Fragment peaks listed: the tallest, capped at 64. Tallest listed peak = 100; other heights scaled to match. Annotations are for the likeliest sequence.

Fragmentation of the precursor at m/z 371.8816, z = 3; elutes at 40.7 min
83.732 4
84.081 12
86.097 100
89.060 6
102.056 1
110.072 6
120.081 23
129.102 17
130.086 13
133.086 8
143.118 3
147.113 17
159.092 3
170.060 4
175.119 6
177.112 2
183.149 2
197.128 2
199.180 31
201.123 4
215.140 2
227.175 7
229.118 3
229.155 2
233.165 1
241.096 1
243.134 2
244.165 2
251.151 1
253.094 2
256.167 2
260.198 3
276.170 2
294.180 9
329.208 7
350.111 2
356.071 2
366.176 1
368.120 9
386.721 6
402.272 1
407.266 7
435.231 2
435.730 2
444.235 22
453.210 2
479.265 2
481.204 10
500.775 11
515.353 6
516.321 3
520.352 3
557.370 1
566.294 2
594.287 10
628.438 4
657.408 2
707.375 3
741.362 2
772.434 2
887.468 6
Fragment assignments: 147.113 = y(1), 294.180 = y(2), 407.266 = y(3), 520.352 = y(4), 657.408 = y(5), 329.208 = y(5)++, 772.434 = y(6), 386.721 = y(6)++, 887.468 = y(7), 444.235 = y(7)++, 500.775 = y(8)++, 227.175 = b(2), 594.287 = b(5), 707.375 = b(6), 129.102 = y(1)-H2O, 130.086 = y(1)-NH3, 276.170 = y(2)-H2O, 435.231 = y(7)-H2O++, 199.180 = a(2), 566.294 = a(5), 201.123 = ID-CO internal, 229.118 = ID internal, 251.151 = HI internal, 253.094 = DH internal, 366.176 = DHI internal, 368.120 = DDH internal, 479.265 = DHIL internal, 481.204 = IDDH internal, 84.081 = imm(K-NH3), 86.097 = imm(L/I), 110.072 = imm(H), 120.081 = imm(F), 435.730 = y(7)-H2O++ M+1
Rank 1: LIDDHILFK (99%)
Mods: none
Formula: C53H84N12O14
Monoisotopic mass: 1112.6230 Da
Cleavages seen: 8 of 8
Species: Psylliodes chrysocephalus
Order not fixed by the main ion series: none

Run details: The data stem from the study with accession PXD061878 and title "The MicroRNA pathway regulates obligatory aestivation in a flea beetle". The sample was sourced from Psylliodes chrysocephalus. The sample: material: whole body, adult females (pool of 4). Digestion protease: trypsin. For these measurements the instrument was Q Exactive and fragmentation was done by HCD.